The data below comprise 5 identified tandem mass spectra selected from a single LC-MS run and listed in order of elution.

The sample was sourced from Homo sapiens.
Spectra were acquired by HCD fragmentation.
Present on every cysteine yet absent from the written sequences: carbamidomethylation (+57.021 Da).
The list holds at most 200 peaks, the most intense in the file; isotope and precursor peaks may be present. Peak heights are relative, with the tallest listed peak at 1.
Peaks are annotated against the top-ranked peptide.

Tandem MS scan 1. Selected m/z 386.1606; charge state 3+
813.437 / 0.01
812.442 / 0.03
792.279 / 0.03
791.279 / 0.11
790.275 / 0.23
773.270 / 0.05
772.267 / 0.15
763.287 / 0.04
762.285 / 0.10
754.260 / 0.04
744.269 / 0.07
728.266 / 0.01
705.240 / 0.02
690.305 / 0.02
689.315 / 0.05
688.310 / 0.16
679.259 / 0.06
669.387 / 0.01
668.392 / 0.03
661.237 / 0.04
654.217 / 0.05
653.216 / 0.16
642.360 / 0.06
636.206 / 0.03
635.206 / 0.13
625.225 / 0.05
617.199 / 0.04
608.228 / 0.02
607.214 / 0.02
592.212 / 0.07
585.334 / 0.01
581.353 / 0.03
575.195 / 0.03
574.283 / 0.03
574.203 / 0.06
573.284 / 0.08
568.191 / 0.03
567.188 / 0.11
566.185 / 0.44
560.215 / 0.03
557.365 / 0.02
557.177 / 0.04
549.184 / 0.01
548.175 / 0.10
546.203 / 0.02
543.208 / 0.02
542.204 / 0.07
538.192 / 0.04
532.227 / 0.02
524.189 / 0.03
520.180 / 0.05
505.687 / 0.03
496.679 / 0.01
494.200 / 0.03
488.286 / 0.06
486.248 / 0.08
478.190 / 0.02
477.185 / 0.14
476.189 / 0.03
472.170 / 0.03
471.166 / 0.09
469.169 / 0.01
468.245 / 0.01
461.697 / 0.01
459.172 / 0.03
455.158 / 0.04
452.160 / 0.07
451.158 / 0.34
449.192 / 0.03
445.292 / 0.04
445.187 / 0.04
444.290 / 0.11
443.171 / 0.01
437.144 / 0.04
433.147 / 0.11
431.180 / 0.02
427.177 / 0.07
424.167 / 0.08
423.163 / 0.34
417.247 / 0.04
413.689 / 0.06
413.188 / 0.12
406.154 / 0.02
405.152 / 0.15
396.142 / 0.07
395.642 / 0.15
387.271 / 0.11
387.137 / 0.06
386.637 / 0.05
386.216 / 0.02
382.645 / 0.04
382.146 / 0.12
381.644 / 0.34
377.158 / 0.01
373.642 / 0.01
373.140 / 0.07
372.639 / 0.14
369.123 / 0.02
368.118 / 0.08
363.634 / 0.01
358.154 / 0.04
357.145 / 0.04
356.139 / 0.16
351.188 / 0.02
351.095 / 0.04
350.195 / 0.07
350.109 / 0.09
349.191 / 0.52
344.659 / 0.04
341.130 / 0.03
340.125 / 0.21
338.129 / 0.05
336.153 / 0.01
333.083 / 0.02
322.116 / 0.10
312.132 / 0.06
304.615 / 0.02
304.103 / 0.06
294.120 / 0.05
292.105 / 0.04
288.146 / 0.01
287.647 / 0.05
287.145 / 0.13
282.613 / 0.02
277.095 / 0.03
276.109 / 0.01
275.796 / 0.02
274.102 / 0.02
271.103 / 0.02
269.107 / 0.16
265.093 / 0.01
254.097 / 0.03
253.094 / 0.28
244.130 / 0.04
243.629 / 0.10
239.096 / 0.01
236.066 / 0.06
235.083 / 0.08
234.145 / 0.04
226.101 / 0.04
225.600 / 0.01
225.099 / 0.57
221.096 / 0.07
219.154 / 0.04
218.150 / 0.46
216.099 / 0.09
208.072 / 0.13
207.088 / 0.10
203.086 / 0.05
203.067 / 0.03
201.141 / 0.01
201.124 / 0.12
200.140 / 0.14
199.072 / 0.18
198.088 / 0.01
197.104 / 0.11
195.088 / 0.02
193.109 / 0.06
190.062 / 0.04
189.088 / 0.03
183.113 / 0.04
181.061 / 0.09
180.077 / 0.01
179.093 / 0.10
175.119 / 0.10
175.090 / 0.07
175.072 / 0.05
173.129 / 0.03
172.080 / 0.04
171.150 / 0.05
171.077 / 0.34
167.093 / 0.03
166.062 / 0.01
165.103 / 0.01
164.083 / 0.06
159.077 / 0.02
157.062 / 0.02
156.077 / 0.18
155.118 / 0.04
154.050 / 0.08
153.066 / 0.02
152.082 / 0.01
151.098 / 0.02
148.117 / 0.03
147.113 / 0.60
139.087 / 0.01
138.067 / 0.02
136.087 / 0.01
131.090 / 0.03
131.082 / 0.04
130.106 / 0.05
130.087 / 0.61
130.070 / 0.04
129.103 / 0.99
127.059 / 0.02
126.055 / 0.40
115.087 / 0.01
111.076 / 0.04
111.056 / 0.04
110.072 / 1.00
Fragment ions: y_1 147.113 | y_2 218.150 | y_3 349.191 | y_4 486.248 | y_4^2+ 243.629 | y_5 573.284 | y_5^2+ 287.145 | y_6 688.310 | y_6^2+ 344.659 | y_7^2+ 413.188 | y_7^3+ 275.796 | b_4 469.169 | b_9^2+ 505.687 | y_1-H2O 129.103 | y_1-NH3 130.087 | y_2-H2O 200.140 | y_2-NH3 201.124 | y_8-H2O^2+ 461.697 | b_2-H2O 199.072 | b_4-H2O 451.158 | b_5-H2O 566.185 | b_6-H2O 653.216 | b_7-H2O 790.275 | b_7-H2O^2+ 395.642 | b_9-H2O^2+ 496.679 | a_2 189.088 | internal SN(deam)H-H2O 322.116 | internal SHM-H2O 338.129 | internal SN(deam)H 340.125 | internal SHM 356.139 | internal N(deam)HD 368.118 | internal SHMA 427.177 | internal DSHM 471.166 | internal HDSH 477.185 | Imm-H 110.072 | Imm-H isotope 111.076 | y_1-H2O isotope 130.106 | y_1-NH3 isotope 131.090 | y_1 isotope 148.117 | y_2-H2O isotope 201.141 | y_2 isotope 219.154 | y_4^2+ isotope 244.130 | y_5^2+ isotope 287.647 | y_5^2+ 2nd isotope 288.146 | internal SN(deam)H isotope 341.130 | y_3 isotope 350.195 | internal SHM isotope 357.145 | internal N(deam)HD isotope 369.123 | b_7-H2O^2+ isotope 396.142 | y_7^2+ isotope 413.689 | b_4-H2O isotope 452.160 | internal DSHM isotope 472.170 | internal HDSH isotope 478.190 | b_5-H2O isotope 567.188 | b_5-H2O 2nd isotope 568.191 | y_5 isotope 574.283 | b_6-H2O isotope 654.217 | y_6 isotope 689.315 | b_7-H2O isotope 791.279 | b_7-H2O 2nd isotope 792.279
Ranked matches:
#1 ESN(deam)HDSHMAK 99%

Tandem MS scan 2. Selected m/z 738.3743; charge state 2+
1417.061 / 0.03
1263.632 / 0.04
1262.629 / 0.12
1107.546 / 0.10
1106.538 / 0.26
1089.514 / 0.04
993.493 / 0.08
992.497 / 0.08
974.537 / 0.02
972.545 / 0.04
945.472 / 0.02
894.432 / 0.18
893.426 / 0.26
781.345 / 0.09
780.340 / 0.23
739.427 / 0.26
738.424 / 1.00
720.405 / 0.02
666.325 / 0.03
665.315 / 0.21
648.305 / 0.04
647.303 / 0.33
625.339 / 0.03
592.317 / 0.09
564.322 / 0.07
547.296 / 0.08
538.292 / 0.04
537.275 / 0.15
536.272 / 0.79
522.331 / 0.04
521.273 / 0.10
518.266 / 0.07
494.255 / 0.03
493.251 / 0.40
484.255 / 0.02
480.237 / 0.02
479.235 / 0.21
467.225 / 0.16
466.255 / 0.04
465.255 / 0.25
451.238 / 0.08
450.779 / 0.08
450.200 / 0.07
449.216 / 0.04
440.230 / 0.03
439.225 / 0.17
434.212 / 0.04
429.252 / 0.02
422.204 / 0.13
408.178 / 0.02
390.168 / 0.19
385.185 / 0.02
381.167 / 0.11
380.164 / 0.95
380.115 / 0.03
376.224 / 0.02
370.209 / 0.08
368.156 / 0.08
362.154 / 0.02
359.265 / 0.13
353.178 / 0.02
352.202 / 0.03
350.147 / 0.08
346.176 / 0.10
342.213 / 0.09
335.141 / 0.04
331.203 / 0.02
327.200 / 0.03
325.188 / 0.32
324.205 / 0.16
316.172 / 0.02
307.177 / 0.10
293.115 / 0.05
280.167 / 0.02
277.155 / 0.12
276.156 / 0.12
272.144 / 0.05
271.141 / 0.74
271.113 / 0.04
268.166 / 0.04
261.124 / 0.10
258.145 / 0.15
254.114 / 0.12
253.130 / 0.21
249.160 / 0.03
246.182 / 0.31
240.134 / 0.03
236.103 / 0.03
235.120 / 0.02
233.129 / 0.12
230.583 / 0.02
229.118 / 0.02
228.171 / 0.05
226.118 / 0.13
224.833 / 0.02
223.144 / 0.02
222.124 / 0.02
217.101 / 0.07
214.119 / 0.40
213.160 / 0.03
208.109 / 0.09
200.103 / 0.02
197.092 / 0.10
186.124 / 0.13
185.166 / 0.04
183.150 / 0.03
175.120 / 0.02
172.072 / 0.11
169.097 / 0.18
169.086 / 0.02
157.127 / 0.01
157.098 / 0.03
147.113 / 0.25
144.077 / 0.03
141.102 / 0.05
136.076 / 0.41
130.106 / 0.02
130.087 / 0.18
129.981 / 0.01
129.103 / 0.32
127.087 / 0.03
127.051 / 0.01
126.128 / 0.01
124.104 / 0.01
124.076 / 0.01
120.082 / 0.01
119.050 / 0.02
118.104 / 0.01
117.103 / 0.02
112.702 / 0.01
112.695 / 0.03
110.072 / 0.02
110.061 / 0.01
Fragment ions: y_1 147.113 | y_2 276.156 | y_4 536.272 | y_5 665.315 | y_6 780.340 | y_7 893.426 | y_8 992.497 | y_9 1106.538 | y_11 1262.629 | b_2 214.119 | b_3 271.141 | b_4 370.209 | b_5 484.255 | y_1-H2O 129.103 | y_1-NH3 130.087 | y_2-H2O 258.145 | y_4-H2O 518.266 | y_5-H2O 647.303 | y_9-NH3 1089.514 | b_2-NH3 197.092 | b_3-H2O 253.130 | b_3-NH3 254.114 | b_4-H2O 352.202 | b_5-NH3 467.225 | a_2 186.124 | a_4 342.213 | internal NG-CO 144.077 | internal GV 157.098 | internal NG 172.072 | internal VL-CO 185.166 | internal VL 213.160 | internal LD 229.118 | internal PY-CO 233.129 | internal PY 261.124 | internal YE 293.115 | internal NGVN 385.185 | internal EPY 390.168 | Imm-Y 136.076 | y_1-H2O isotope 130.106 | b_3 isotope 272.144 | y_4 isotope 537.275 | y_5-H2O isotope 648.305 | y_6 isotope 781.345 | y_7 isotope 894.432 | y_8 isotope 993.493 | y_9 isotope 1107.546 | y_11 isotope 1263.632
Ranked matches:
#1 VNGVNVLDEPYEK 99%

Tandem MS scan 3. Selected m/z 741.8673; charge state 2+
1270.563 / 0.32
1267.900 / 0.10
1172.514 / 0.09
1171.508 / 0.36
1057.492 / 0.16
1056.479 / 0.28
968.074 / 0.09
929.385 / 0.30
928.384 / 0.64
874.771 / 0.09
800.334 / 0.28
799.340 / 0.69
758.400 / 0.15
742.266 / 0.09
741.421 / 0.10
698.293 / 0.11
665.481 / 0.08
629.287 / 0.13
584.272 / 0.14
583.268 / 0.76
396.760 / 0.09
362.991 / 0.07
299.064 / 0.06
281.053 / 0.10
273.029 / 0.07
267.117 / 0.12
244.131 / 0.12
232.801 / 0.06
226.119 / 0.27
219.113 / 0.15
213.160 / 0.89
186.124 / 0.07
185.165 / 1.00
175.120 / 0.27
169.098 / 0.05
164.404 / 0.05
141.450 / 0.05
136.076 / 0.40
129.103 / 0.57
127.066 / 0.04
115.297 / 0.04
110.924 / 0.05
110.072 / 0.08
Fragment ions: y_1 175.120 | y_4 583.268 | y_5 698.293 | y_6 799.340 | y_7 928.384 | y_8 1056.479 | y_9 1171.508 | y_10 1270.563 | b_2 213.160 | a_2 185.165 | internal DK 244.131 | Imm-Y 136.076 | y_4 isotope 584.272 | y_7 isotope 929.385 | y_8 isotope 1057.492 | y_9 isotope 1172.514
Ranked matches:
#1 LVVDKETDNMYR 99%

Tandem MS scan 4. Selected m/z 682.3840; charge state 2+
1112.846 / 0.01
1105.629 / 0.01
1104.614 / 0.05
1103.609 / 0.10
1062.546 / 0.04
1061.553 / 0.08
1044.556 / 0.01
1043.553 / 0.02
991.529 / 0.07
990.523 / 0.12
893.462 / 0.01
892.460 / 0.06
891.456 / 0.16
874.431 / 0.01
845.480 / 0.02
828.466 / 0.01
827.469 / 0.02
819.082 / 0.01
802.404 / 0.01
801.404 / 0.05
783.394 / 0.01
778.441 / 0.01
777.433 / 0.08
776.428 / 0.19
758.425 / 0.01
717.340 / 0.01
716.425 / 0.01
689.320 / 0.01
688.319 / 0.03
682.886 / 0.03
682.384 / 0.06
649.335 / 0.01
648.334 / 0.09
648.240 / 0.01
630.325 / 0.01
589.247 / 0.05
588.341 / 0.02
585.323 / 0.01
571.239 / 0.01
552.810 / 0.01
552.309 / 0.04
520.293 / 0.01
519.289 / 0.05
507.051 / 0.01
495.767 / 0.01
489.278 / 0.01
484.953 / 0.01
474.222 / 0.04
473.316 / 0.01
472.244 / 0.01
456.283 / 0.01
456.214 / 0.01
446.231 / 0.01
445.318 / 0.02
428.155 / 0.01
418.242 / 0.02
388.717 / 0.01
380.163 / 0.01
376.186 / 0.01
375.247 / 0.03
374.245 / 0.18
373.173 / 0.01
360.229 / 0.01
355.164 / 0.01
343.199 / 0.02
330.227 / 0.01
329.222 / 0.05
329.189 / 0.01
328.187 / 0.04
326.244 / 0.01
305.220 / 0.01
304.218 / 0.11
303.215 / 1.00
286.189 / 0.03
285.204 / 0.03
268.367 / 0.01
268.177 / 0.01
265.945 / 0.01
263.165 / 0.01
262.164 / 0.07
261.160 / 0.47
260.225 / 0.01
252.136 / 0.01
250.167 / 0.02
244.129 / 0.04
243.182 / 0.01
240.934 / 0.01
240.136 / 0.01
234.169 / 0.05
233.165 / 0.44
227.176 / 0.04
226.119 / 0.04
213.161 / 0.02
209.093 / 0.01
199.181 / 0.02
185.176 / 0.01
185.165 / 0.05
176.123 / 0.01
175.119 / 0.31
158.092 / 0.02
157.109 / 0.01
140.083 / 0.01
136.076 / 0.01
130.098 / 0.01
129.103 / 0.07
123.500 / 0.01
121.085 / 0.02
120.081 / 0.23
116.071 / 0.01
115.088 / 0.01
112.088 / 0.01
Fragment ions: y_1 175.119 | y_2 303.215 | y_3 418.242 | y_4 519.289 | y_5 648.334 | y_6 776.428 | y_6^2+ 388.717 | y_7 891.456 | y_7^2+ 446.231 | y_8 990.523 | y_8^2+ 495.767 | y_9 1103.609 | y_9^2+ 552.309 | b_2 261.160 | b_3 374.245 | b_4 473.316 | b_5 588.341 | b_7 845.480 | b_9 1061.553 | y_1-H2O 157.109 | y_1-NH3 158.092 | y_2-H2O 285.204 | y_2-NH3 286.189 | y_5-H2O 630.325 | y_6-H2O 758.425 | y_7-NH3 874.431 | b_7-H2O 827.469 | b_9-H2O 1043.553 | a_2 233.165 | a_4 445.318 | precursor^2+ 682.384 | internal LV-CO 185.165 | internal LL-CO 199.181 | internal LV 213.161 | internal LL 227.176 | internal DK 244.129 | internal LLV 326.244 | internal LVD 328.187 | internal VDK 343.199 | internal DKE-H2O 355.164 | internal DKE 373.173 | internal LVDK 456.283 | internal VDKE 472.244 | internal DKET 474.222 | Imm-R-NH3 112.088 | Imm-F 120.081 | Imm-F isotope 121.085 | y_1 isotope 176.123 | a_2 isotope 234.169 | b_2 isotope 262.164 | b_2 2nd isotope 263.165 | y_2 isotope 304.218 | y_2 2nd isotope 305.220 | internal LVD isotope 329.189 | b_3 isotope 375.247 | y_4 isotope 520.293 | y_9^2+ isotope 552.810 | y_5 isotope 649.335 | precursor^2+ isotope 682.886 | y_6 isotope 777.433 | y_6 2nd isotope 778.441 | b_7-H2O isotope 828.466 | y_7 isotope 892.460 | y_7 2nd isotope 893.462 | y_8 isotope 991.529 | b_9-H2O isotope 1044.556 | y_9 isotope 1104.614
Ranked matches:
#1 FLLVDKETDKR 99%

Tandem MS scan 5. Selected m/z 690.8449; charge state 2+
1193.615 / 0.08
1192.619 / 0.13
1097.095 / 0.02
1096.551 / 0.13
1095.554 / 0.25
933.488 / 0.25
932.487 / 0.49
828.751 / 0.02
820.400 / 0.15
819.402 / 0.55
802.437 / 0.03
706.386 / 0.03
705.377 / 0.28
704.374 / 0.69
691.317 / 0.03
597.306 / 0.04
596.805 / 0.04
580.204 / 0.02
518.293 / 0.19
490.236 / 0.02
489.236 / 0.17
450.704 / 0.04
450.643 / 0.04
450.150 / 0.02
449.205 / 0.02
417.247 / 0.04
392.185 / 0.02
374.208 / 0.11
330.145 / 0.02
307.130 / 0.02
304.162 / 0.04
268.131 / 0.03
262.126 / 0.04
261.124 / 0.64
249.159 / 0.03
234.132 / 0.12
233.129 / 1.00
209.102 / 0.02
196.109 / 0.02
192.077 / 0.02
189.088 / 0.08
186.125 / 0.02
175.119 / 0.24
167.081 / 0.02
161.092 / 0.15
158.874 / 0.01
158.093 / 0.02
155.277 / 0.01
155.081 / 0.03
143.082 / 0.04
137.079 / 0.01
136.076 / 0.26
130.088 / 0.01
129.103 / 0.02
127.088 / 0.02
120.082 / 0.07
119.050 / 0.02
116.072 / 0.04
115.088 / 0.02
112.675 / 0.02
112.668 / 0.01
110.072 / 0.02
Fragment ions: y_1 175.119 | y_2 304.162 | y_3 417.247 | y_4 518.293 | y_5 704.374 | y_6 819.402 | y_7 932.487 | y_8 1095.554 | y_9^2+ 596.805 | b_2 189.088 | b_4 449.205 | y_1-NH3 158.093 | b_3-H2O 268.131 | a_2 161.092 | internal PY-CO 233.129 | internal PY 261.124 | internal PYL 374.208 | internal YLD 392.185 | internal PYLD 489.236 | Imm-Y 136.076 | Imm-Y isotope 137.079 | internal PY-CO isotope 234.132 | internal PY isotope 262.126 | internal PYLD isotope 490.236 | y_9^2+ isotope 597.306 | y_5 isotope 705.377 | y_5 2nd isotope 706.386 | y_6 isotope 820.400 | y_7 isotope 933.488 | y_8 isotope 1096.551
Ranked matches:
#1 TSPYLDWTIER 99%